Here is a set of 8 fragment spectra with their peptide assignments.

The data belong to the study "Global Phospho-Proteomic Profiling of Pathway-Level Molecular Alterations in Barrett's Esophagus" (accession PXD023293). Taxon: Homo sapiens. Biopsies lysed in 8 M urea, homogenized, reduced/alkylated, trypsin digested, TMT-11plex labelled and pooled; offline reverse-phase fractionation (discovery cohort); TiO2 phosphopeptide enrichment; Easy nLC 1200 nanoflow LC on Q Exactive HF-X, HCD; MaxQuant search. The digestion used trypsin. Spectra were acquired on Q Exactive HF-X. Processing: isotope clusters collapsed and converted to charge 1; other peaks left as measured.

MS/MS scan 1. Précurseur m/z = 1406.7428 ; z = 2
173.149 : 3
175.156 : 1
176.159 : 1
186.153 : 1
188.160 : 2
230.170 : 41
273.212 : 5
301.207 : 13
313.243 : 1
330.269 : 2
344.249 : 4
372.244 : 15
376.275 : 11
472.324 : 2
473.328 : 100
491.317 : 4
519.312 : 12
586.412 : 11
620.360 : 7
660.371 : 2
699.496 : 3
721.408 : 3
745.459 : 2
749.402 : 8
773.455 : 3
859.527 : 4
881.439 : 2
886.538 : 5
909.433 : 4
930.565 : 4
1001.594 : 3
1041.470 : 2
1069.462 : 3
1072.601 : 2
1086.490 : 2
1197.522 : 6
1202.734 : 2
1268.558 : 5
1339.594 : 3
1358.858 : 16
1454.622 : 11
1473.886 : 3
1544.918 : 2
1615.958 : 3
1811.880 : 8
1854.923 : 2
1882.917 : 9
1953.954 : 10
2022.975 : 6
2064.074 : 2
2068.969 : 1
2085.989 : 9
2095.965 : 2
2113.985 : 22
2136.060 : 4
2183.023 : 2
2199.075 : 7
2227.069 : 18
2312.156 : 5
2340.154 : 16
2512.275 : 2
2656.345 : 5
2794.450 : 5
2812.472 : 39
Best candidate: (tmt)-AAFTEC(cam)C(cam)QAADK(tmt)AAC(cam)LLPK(tmt) - secure
Calculated mass: 2811.4690 Da
Backbone bonds with an ion: 18 of 18
Organism: Homo sapiens
Neutral mass: 2811.471 Da
Stretches of unproven order: none
Labelled peaks:
mz,ion
230.170,whole tag
273.212,a1
301.207,b1
344.249,a2
372.244,b2
376.275,y1
473.328,y2
491.317,a3
519.312,b3
586.412,y3
620.360,b4
660.371,internal K(tmt)AAC(cam)
699.496,y4
721.408,a5
749.402,b5
859.527,y5
881.439,a6
909.433,b6
930.565,y6
1001.594,y7
1041.470,a7
1069.462,b7
1197.522,b8
1268.558,b9
1339.594,b10
1358.858,y8
1454.622,b11
1473.886,y9
1544.918,y10
1615.958,y11
1811.880,b12
1854.923,a13
1882.917,b13
1953.954,b14
2064.074,y14
2085.989,a15
2095.965,b15-H2O
2113.985,b15
2199.075,a16
2227.069,b16
2312.156,a17
2340.154,b17
2512.275,y18
2812.472,parent

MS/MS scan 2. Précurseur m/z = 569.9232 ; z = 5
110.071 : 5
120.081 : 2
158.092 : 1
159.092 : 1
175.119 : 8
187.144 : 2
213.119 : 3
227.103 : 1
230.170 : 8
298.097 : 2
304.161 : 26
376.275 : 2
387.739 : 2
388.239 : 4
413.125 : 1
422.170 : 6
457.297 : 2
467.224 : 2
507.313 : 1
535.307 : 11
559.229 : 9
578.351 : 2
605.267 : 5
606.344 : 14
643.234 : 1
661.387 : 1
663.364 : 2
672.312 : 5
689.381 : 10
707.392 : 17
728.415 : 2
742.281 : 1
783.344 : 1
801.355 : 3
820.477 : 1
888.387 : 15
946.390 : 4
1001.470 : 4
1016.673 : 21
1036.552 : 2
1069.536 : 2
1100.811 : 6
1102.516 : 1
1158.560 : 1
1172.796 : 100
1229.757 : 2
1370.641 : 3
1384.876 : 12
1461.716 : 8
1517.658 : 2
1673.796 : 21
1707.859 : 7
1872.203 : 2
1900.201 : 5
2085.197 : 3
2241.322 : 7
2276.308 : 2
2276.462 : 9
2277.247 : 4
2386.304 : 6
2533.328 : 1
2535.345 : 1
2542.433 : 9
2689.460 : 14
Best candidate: (tmt)-K(tmt)IK(tmt)DPDASK(tmt)PEDWDER - probable
Calculated mass: 2844.5793 Da
Backbone bonds with an ion: 6 of 15
Organism: Homo sapiens
Neutral mass: 2844.580 Da
Stretches of unproven order: K1-D4, P5-D6, A7-K9, P10-D12, W13-D14
Labelled peaks:
mz,ion
158.092,y1-NH3
159.092,immonium W
175.119,y1
227.103,internal PE
230.170,whole tag
304.161,y2
605.267,y4
643.234,internal PEDWD
728.415,internal PDASK(tmt)
946.390,y7
1172.796,b4
1384.876,b6
1461.716,y10
1673.796,y12
1872.203,a9
1900.201,b9
2241.322,b12
2542.433,b14

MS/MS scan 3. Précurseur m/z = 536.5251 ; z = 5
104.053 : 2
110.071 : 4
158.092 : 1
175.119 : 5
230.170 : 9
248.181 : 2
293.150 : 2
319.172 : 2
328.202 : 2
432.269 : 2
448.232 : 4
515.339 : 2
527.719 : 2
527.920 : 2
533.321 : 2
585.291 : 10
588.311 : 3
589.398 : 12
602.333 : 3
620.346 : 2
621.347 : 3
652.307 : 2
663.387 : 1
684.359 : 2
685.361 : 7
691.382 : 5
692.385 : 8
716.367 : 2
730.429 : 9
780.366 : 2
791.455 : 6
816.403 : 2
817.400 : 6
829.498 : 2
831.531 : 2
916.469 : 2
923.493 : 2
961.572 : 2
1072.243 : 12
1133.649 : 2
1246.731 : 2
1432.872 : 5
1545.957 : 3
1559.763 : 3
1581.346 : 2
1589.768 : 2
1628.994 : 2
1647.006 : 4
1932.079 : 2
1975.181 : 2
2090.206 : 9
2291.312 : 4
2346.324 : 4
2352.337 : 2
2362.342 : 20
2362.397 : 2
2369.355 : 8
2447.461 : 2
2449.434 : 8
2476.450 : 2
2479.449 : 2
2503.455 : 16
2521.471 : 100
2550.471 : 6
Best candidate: (tmt)-STGK(tmt)ENK(tmt)ITITNDK(tmt)GR - probable
Calculated mass: 2677.5898 Da
Backbone bonds with an ion: 9 of 15
Neutral mass: 2677.589 Da
Stretches of unproven order: T2-E5, N6-K7, I10-N12
Labelled peaks:
mz,ion
158.092,y1-NH3
175.119,y1
230.170,whole tag
589.398,y3
961.572,b5
1133.649,y8
1246.731,y9
1432.872,b7
1545.957,b8
1628.994,b9-H2O
1647.006,b9
1975.181,b12
2090.206,b13
2362.397,y15
2447.461,b14

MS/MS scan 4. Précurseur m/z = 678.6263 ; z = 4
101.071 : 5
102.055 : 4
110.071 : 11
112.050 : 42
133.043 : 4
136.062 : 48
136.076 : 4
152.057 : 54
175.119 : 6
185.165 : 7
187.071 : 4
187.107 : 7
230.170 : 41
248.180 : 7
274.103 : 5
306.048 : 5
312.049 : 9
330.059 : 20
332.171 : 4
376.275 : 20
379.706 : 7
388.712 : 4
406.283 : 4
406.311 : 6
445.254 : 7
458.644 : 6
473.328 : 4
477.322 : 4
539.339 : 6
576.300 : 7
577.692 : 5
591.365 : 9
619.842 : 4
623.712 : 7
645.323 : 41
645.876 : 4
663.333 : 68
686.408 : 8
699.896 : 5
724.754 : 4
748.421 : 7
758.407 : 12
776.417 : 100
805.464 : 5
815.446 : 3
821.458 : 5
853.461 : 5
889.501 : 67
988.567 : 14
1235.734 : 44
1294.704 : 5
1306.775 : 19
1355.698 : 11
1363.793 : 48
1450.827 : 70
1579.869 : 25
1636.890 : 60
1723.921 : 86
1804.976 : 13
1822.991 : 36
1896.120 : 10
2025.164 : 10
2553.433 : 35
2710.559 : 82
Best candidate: (tmt)-MSQSIIVSGESGAGK(tmt)TENTK(tmt) - secure
Calculated mass: 2710.4780 Da
Backbone bonds with an ion: 15 of 19
Organism: Homo sapiens
Neutral mass: 2710.476 Da
Stretches of unproven order: M1-Q3, G14-K15, T16-E17
Labelled peaks:
mz,ion
101.071,immonium Q
102.055,immonium E
187.071,internal GE
187.107,internal VS
230.170,whole tag
274.103,internal SGE
376.275,y1
477.322,y2
576.300,b3
591.365,y3
645.323,b4-H2O
663.333,b4
748.421,a5
758.407,b5-H2O
776.417,b5
821.458,y5
853.461,y13-H2O^2+
889.501,b6
988.567,b7
1235.734,y7
1306.775,y8
1363.793,y9
1450.827,y10
1579.869,y11
1636.890,y12
1723.921,y13
1804.976,y14-H2O
1822.991,y14

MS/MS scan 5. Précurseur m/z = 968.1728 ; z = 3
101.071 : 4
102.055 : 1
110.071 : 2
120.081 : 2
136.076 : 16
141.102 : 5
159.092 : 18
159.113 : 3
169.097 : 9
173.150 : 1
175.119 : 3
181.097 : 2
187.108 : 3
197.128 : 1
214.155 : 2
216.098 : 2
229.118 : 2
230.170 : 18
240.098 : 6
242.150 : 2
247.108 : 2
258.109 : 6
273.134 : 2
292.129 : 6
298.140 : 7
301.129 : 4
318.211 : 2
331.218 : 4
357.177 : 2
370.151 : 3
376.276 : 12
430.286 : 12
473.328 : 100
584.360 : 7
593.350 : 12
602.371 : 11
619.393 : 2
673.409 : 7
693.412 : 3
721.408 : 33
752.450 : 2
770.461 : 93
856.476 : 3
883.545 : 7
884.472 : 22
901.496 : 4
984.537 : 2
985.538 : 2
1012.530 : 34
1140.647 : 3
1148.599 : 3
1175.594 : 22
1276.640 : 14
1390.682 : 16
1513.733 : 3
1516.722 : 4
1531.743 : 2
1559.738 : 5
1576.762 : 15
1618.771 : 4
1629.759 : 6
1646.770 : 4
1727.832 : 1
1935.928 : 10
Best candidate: (tmt)-TVYQYQYTNWSVEQLPAEPK(tmt) - secure
Calculated mass: 2901.4955 Da
Backbone bonds with an ion: 17 of 19
Organism: Homo sapiens
Neutral mass: 2901.497 Da
Stretches of unproven order: S11-V12, E13-Q14
Labelled peaks:
mz,ion
101.071,immonium Q
102.055,immonium E
136.076,immonium Y
141.102,internal PA-CO
159.092,immonium W
159.113,internal SV-CO
169.097,internal PA
187.108,internal SV
214.155,internal QL-CO
216.098,internal TN
229.118,internal VE
230.170,whole tag
240.098,internal EQ-H2O
242.150,internal QL
258.109,internal EQ
273.134,internal NW-CO
292.129,internal YQ
298.140,internal PAE
301.129,internal NW
331.218,b1
357.177,internal VEQ
376.276,y1
430.286,b2
473.328,y2
584.360,y3-H2O
593.350,b3
602.371,y3
673.409,y4
693.412,a4
721.408,b4
752.450,y5-H2O
770.461,y5
856.476,a5
883.545,y6
884.472,b5
984.537,a6
985.538,a6 isotope
1012.530,b6
1140.647,y8
1175.594,b7
1276.640,b8
1390.682,b9
1559.738,b10-NH3
1576.762,b10
1646.770,b11-NH3

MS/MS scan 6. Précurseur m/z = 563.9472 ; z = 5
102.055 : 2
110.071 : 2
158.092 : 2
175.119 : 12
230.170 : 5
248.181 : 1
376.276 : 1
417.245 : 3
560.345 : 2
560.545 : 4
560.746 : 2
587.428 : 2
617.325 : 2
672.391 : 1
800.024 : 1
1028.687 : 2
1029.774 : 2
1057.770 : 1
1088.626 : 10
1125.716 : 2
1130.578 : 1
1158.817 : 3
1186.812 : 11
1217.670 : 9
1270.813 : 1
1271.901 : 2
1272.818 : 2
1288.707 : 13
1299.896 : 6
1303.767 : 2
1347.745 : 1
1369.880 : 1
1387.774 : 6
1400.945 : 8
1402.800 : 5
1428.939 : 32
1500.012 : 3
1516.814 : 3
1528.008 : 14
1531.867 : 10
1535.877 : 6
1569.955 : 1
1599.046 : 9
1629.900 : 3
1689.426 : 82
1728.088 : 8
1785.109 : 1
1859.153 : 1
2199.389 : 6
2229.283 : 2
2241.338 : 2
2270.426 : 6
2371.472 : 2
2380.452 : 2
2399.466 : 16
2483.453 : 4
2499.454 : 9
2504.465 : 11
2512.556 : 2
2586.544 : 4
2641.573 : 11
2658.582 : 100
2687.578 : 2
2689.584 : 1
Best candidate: (tmt)-K(tmt)LK(tmt)ELEVAEGGK(tmt)AELER - secure
Calculated mass: 2814.6990 Da
Backbone bonds with an ion: 14 of 16
Organism: Homo sapiens
Neutral mass: 2814.700 Da
Stretches of unproven order: L2-K3, G11-K12
Labelled peaks:
mz,ion
102.055,immonium E
158.092,y1-NH3
175.119,y1
230.170,whole tag
417.245,y3
560.345,parent-H2O^5+
560.545,parent-NH3^5+
560.746,parent-NH3^5+ isotope
587.428,b1
617.325,y5
800.024,b8^2+
1029.774,a3
1057.770,b3
1088.626,y8
1158.817,a4
1186.812,b4
1217.670,y9
1271.901,a5
1288.707,y10
1299.896,b5
1387.774,y11
1400.945,a6
1428.939,b6
1500.012,a7
1516.814,y12
1528.008,b7
1599.046,b8
1629.900,y13
1728.088,b9
1785.109,b10
2199.389,b12
2229.283,y16
2270.426,b13
2371.472,a14
2399.466,b14
2512.556,b15
2641.573,b16

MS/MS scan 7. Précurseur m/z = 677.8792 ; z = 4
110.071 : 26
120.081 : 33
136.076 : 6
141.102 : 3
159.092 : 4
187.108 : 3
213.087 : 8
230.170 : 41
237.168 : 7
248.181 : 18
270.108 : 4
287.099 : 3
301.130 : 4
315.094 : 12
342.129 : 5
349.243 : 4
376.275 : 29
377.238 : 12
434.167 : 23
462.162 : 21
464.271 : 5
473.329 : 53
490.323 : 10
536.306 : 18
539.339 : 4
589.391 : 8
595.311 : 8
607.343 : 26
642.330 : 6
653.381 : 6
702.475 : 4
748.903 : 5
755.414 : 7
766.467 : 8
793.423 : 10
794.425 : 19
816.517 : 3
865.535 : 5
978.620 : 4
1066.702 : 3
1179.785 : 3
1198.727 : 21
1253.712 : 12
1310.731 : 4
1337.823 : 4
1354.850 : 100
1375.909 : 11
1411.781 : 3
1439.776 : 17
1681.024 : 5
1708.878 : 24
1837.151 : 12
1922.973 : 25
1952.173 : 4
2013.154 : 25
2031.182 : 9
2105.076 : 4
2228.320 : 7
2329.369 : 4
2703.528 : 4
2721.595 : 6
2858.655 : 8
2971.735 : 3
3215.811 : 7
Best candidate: (tmt)-FSMPGFK(tmt)GEGPDVDVTLPK(tmt) - secure
Calculated mass: 2707.4864 Da
Backbone bonds with an ion: 11 of 18
Organism: Homo sapiens
Neutral mass: 2707.488 Da
Stretches of unproven order: P4-K7, P11-D12, V13-D14, V15-L17
Labelled peaks:
mz,ion
120.081,immonium F
230.170,whole tag
237.168,y2^2+
270.108,internal GPD
349.243,a1
376.275,y1
377.238,b1
464.271,b2
473.329,y2
595.311,b3
748.903,b10^2+
1253.712,b7
1310.731,b8
1411.781,a9
1439.776,b9
1708.878,b12
1922.973,b14
2105.076,b16-H2O

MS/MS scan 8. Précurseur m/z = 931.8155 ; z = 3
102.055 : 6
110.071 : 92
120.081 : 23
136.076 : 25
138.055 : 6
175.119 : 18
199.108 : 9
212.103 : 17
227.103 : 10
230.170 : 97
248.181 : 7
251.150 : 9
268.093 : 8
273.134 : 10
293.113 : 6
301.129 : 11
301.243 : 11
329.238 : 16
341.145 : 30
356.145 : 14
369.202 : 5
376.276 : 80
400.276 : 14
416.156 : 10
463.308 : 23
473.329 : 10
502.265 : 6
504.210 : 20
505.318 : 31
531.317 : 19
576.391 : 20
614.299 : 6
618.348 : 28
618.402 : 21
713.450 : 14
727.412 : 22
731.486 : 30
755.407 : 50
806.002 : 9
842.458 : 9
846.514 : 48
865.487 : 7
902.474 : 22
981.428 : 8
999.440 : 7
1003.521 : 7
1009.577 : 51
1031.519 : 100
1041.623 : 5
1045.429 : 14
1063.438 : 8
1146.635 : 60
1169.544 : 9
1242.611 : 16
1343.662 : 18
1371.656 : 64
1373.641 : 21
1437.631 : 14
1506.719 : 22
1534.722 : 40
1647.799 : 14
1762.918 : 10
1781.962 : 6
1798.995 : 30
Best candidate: (tmt)-VAMSHFEPNEYIHYDLLEK(tmt) - secure
Calculated mass: 2792.4249 Da
Backbone bonds with an ion: 17 of 18
Organism: Homo sapiens
Neutral mass: 2792.425 Da
Stretches of unproven order: P8-N9
Labelled peaks:
mz,ion
102.055,immonium E
110.071,immonium H
120.081,immonium F
136.076,immonium Y
199.108,internal EP-CO
212.103,internal PN
227.103,internal EP
230.170,whole tag
251.150,internal IH
273.134,internal HY-CO
293.113,internal EY
301.129,internal HY
301.243,a1
329.238,b1
341.145,internal EPN
369.202,b5-H2O^2+
376.276,y1
400.276,b2
416.156,internal HYD
504.210,internal PNEY
505.318,y2
531.317,b3
618.348,b4
618.402,y3
727.412,a5
731.486,y4
755.407,b5
846.514,y5
902.474,b6
1003.521,a7
1009.577,y6
1031.519,b7
1146.635,y7
1242.611,b9
1343.662,a10
1371.656,b10
1506.719,a11
1534.722,b11
1647.799,b12
1762.918,y12